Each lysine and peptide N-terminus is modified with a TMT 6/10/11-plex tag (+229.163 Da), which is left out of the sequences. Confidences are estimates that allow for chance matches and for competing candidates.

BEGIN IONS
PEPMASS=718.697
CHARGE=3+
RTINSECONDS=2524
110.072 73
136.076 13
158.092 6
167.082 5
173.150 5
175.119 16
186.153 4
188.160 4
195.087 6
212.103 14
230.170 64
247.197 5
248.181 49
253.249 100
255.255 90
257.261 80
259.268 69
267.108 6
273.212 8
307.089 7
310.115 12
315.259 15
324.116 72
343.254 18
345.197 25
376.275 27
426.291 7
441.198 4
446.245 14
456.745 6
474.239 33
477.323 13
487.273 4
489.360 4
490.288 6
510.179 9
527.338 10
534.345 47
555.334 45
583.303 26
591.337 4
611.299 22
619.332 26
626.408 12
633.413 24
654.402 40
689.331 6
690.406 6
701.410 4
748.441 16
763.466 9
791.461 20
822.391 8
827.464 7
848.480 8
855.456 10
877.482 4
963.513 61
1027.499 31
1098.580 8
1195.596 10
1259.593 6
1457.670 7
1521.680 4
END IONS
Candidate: LM(+15.99)EVHGDYSEDVGTK, probability 99%
Theoretical neutral mass: 2153.0716 Da | Explained intensity: 45% | Bonds covered: 12 of 14 | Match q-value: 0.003 | Organism: Pisum sativum
Interpreted peaks: 110.07 is imm(H) | 136.08 is imm(Y) | 230.17 is whole tag | 310.12 is int. HGD | 315.26 is a1 | 343.25 is b1 | 376.28 is y1 | 426.29 is b2-CH4SO | 456.75 is b6^2+ | 477.32 is y2 | 490.29 is b2 | 534.35 is y3 | 555.33 is b3-CH4SO | 591.34 is a3 | 619.33 is b3 | 633.41 is y4 | 654.40 is b4-CH4SO | 748.44 is y5 | 791.46 is b5-CH4SO | 827.46 is a5 | 848.48 is b6-CH4SO | 855.46 is b5 | 877.48 is y6 | 963.51 is b7-CH4SO | 1027.50 is b7 | 1259.59 is b9-H2O | 1457.67 is b11-CH4SO | 1521.68 is b11

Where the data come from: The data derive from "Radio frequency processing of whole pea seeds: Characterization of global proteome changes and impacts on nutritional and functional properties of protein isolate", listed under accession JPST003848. Biological source: Lathyrus oleraceus subsp. oleraceus. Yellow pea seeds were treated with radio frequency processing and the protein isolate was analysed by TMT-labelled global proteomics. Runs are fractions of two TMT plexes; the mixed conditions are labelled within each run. Conditions of this sample: material: seed protein isolate. The digest was prepared with trypsin. Analysis was carried out on Q Exactive.